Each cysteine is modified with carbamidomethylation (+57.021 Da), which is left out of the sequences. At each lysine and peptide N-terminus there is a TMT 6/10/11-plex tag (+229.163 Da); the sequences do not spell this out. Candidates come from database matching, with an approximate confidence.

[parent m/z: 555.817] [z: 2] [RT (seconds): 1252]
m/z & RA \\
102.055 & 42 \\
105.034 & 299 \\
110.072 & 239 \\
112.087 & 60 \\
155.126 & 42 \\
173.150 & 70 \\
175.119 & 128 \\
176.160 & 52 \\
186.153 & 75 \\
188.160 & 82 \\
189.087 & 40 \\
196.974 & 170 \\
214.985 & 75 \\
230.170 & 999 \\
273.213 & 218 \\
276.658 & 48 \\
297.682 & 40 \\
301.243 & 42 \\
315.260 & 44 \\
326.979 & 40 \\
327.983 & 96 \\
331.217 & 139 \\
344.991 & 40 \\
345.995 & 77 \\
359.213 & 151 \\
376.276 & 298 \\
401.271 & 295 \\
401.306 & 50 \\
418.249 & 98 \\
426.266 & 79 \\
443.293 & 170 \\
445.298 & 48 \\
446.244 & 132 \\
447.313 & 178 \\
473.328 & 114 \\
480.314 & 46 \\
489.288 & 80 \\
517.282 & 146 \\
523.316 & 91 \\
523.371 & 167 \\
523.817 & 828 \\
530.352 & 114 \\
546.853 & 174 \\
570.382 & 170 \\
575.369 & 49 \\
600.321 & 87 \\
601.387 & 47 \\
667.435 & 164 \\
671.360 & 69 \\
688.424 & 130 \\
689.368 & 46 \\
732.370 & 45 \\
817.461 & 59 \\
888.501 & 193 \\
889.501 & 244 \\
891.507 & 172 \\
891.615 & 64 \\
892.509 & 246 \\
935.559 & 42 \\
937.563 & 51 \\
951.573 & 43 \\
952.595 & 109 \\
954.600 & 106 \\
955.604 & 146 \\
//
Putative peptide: LHNEVNR [low, 55%]
Identified fragments: y1 at 175.119, y4 at 517.282, b2 at 480.314, a1 at 315.260, imm E at 102.055, imm H at 110.072, imm R-NH3 at 112.087, cleaved tag at 230.170

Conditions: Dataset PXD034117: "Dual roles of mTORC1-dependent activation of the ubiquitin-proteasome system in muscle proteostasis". Sample from Mus musculus. The sample: material: skeletal muscle. Peptides were generated by digestion with trypsin. The peptides were measured on Q Exactive HF.